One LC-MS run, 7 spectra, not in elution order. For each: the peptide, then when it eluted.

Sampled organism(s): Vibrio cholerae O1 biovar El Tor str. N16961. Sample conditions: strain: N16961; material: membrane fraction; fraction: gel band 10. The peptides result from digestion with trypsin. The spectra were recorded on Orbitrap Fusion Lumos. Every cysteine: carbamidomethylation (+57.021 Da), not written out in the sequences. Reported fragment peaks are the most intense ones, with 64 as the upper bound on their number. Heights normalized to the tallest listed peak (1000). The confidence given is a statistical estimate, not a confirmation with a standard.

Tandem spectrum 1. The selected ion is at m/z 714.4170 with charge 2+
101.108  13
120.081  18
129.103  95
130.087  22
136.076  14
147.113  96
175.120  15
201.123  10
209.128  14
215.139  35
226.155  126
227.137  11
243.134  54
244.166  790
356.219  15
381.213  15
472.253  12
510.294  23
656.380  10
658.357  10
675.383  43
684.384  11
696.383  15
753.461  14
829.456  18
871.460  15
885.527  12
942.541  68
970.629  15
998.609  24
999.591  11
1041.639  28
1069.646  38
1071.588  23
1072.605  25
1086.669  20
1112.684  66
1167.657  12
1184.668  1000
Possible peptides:
- IEIYRPLLADPK (confident, 99%)
Annotated peaks: 147.113 y1 | 244.166 y2 | 753.461 y7 | 1072.605 y9 | 243.134 b2 | 356.219 b3 | 675.383 b5 | 885.527 b7 | 998.609 b8 | 1069.646 b9 | 1184.668 b10 | 129.103 y1-H2O | 130.087 y1-NH3 | 226.155 y2-H2O | 227.137 y2-NH3 | 658.357 b5-NH3 | 1167.657 b10-NH3 | 215.139 a2 | 510.294 internal PLLAD | 101.108 Imm-K | 136.076 Imm-Y
Retention time: 20.6 min

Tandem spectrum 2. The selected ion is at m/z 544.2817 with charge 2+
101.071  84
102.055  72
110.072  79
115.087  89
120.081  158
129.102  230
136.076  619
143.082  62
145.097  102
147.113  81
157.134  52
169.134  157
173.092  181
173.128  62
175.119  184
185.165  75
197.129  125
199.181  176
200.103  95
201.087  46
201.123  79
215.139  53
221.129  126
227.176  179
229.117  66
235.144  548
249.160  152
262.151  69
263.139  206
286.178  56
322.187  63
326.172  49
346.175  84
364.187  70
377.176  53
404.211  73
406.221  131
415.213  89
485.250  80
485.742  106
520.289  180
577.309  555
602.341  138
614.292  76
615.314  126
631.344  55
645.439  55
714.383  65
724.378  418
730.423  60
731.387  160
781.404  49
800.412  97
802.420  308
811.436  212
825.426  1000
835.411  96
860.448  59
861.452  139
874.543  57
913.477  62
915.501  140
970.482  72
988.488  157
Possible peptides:
- VYTFGPTFR (confident, 99%)
Annotated peaks: 175.119 y1 | 322.187 y2 | 520.289 y4 | 577.309 y5 | 724.378 y6 | 825.426 y7 | 988.488 y8 | 263.139 b2 | 364.187 b3 | 404.211 y7-H2O 2+ | 970.482 y8-H2O | 485.742 y8-H2O 2+ | 346.175 b3-H2O | 235.144 a2 | 120.081 Imm-F | 136.076 Imm-Y
Retention time: 21.0 min

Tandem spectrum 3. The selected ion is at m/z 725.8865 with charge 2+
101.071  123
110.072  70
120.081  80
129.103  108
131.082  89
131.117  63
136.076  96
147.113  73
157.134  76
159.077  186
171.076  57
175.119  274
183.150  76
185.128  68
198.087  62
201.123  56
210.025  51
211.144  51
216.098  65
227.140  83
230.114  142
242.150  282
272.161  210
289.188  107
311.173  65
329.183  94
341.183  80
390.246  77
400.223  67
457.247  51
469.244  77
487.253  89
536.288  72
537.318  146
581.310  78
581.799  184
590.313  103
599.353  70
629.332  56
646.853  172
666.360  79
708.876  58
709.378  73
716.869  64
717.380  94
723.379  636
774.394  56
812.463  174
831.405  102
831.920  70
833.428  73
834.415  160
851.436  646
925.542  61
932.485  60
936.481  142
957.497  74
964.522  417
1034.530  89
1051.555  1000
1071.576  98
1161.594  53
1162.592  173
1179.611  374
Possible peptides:
- SALQSLQGEFSKR (confident, 99%)
Annotated peaks: 175.119 y1 | 390.246 y3 | 537.318 y4 | 666.360 y5 | 723.379 y6 | 851.436 y7 | 964.522 y8 | 1051.555 y9 | 1179.611 y10 | 590.313 y10 2+ | 646.853 y11 2+ | 159.077 b2 | 272.161 b3 | 400.223 b4 | 487.253 b5 | 833.428 y7-H2O | 834.415 y7-NH3 | 1034.530 y9-NH3 | 1161.594 y10-H2O | 1162.592 y10-NH3 | 581.310 y10-H2O 2+ | 581.799 y10-NH3 2+ | 469.244 b5-H2O | 131.082 a2 | 717.380 prec-NH3 2+ | 157.134 internal AL-CO | 185.128 internal AL | 198.087 internal QS-H2O | 201.123 internal SL | 216.098 internal QS | 242.150 internal LQ | 311.173 internal LQS-H2O | 329.183 internal LQS | 101.071 Imm-Q | 120.081 Imm-F
Retention time: 19.8 min

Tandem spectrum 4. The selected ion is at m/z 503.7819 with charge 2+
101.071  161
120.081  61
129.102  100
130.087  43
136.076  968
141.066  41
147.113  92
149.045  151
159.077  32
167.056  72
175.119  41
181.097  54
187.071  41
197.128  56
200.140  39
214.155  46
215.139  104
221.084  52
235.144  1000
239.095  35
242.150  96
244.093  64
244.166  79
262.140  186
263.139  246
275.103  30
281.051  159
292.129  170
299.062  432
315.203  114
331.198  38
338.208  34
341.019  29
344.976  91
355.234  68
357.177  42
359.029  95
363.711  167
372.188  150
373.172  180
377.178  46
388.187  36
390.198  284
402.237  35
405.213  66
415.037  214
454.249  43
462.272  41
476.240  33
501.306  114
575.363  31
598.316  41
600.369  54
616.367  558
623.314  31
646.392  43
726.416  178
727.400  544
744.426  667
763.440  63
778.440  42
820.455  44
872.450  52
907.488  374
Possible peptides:
- VYQLIQDK (confident, 99%)
Annotated peaks: 147.113 y1 | 262.140 y2 | 390.198 y3 | 616.367 y5 | 744.426 y6 | 907.488 y7 | 454.249 y7 2+ | 263.139 b2 | 129.102 y1-H2O | 130.087 y1-NH3 | 372.188 y3-H2O | 373.172 y3-NH3 | 726.416 y6-H2O | 363.711 y6-H2O 2+ | 235.144 a2 | 214.155 internal QL-CO | 242.150 internal QL | 244.093 internal QD | 292.129 internal YQ | 355.234 internal QLI | 357.177 internal IQD | 405.213 internal YQL | 101.071 Imm-Q | 136.076 Imm-Y
Retention time: 16.8 min

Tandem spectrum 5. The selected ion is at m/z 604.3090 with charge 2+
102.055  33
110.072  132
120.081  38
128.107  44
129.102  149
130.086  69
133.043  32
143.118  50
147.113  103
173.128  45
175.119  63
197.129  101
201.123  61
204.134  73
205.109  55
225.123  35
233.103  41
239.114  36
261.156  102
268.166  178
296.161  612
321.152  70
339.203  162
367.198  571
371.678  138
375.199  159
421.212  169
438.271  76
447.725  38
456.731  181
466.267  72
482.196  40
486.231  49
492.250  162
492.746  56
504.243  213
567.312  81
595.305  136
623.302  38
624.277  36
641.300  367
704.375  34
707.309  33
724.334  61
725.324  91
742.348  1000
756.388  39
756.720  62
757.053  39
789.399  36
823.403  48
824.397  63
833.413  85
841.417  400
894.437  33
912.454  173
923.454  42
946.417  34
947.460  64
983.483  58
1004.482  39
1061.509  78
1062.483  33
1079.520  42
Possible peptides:
- (-17.03)-QLAAVTHENGGK (confident, 99%)
Annotated peaks: 147.113 y1 | 204.134 y2 | 261.156 y3 | 375.199 y4 | 504.243 y5 | 641.300 y6 | 321.152 y6 2+ | 742.348 y7 | 371.678 y7 2+ | 841.417 y8 | 421.212 y8 2+ | 912.454 y9 | 456.731 y9 2+ | 983.483 y10 | 492.250 y10 2+ | 225.123 b2 | 296.161 b3 | 367.198 b4 | 466.267 b5 | 567.312 b6 | 704.375 b7 | 833.413 b8 | 947.460 b9 | 1004.482 b10 | 1061.509 b11 | 129.102 y1-H2O | 130.086 y1-NH3 | 486.231 y5-H2O | 624.277 y6-NH3 | 724.334 y7-H2O | 725.324 y7-NH3 | 823.403 y8-H2O | 824.397 y8-NH3 | 894.437 y9-H2O | 447.725 y9-H2O 2+ | 197.129 a2 | 268.166 a3 | 339.203 a4 | 438.271 a5 | 595.305 prec-H2O 2+ | 173.128 internal VT-CO | 201.123 internal VT | 239.114 internal TH | 482.196 internal THEN | 102.055 Imm-E | 110.072 Imm-H
Retention time: 15.6 min

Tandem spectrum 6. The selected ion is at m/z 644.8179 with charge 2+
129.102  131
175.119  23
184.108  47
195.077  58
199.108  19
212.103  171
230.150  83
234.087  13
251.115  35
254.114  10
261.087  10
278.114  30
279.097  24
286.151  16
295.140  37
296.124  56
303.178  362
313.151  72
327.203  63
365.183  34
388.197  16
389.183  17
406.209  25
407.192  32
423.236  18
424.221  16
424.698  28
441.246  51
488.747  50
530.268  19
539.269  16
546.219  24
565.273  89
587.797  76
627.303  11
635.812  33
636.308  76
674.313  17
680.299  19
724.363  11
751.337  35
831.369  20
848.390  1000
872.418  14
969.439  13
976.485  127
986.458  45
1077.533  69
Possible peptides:
- NPTKPADFDQR (confident, 99%)
Annotated peaks: 175.119 y1 | 303.178 y2 | 565.273 y4 | 680.299 y5 | 751.337 y6 | 848.390 y7 | 424.698 y7 2+ | 976.485 y8 | 488.747 y8 2+ | 1077.533 y9 | 539.269 y9 2+ | 587.797 y10 2+ | 212.103 b2 | 313.151 b3 | 441.246 b4 | 724.363 b7 | 986.458 b9 | 286.151 y2-NH3 | 831.369 y7-NH3 | 530.268 y9-H2O 2+ | 195.077 b2-NH3 | 295.140 b3-H2O | 296.124 b3-NH3 | 423.236 b4-H2O | 424.221 b4-NH3 | 969.439 b9-NH3 | 184.108 a2 | 635.812 prec-H2O 2+ | 636.308 prec-NH3 2+ | 199.108 internal PT | 230.150 internal TK | 327.203 internal PTK | 546.219 internal PADFD
Retention time: 12.9 min

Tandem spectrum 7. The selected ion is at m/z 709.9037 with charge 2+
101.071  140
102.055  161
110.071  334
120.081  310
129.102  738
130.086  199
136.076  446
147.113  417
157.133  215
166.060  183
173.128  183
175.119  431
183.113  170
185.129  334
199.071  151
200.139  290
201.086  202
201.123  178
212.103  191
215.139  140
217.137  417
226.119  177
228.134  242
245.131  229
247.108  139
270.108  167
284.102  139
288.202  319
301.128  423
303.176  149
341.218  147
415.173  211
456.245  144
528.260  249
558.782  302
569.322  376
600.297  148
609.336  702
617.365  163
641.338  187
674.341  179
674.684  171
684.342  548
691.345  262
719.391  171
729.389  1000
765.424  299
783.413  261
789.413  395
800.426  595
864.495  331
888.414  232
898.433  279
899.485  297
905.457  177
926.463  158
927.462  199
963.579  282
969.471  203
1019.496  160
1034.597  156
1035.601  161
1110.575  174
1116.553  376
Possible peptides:
- IAEAAVVGVPHDIK (confident, 99%)
Annotated peaks: 147.113 y1 | 609.336 y5 | 765.424 y7 | 864.495 y8 | 1034.597 y10 | 185.129 b2 | 456.245 b5 | 129.102 y1-H2O | 130.086 y1-NH3 | 157.133 a2 | 102.055 Imm-E | 110.071 Imm-H | 1035.601 y10 M+1
Retention time: 17.9 min